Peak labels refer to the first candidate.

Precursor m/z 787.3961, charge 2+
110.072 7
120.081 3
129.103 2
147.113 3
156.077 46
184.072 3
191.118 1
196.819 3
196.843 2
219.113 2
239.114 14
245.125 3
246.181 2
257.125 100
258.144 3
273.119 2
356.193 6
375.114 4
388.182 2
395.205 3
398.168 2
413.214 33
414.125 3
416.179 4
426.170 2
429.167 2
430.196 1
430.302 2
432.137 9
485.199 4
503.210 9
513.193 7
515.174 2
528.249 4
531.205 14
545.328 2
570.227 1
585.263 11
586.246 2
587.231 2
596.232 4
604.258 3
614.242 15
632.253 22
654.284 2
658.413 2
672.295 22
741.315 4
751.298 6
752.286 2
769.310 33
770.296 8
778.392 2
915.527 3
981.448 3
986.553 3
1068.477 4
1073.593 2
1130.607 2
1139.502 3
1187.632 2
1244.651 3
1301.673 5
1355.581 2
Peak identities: b11-H2O (770.296); y14 (1301.673); a4 (245.125); y1 (147.113); y13 (1244.651); y8 (915.527); b3-H2O (184.072); y9 (986.553); y12 (1187.632); y11 (1130.607); precursor-H2O(2+) (778.392); b7-H2O (426.170); y4 (430.302); y10 (1073.593); y2 (246.181); y5 (545.328); y6 (658.413); b4 (273.119); y1-H2O (129.103); b9-H2O (570.227)
Ranked matches:
1) GSGAGGGGSAEQLDALVK	strong
Intensity explained: 11% | Backbone bonds with an ion: 12 of 17 | From protein: Glutaredoxin-related protein 5, mitochondrial (GLRX5, Q86SX6) | Location: 33-50 | Taxon: Homo sapiens | Measured neutral mass: 1572.778 Da

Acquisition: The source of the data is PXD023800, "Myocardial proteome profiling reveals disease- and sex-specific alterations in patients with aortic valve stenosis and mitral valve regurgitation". Sample origin: Homo sapiens. Conditions of this sample: run type: pooled QC; method: Q Exactive HF-X, label-free data-dependent acquisition, unfractionated. Cleaved with trypsin. How were the ions fragmented? By HCD.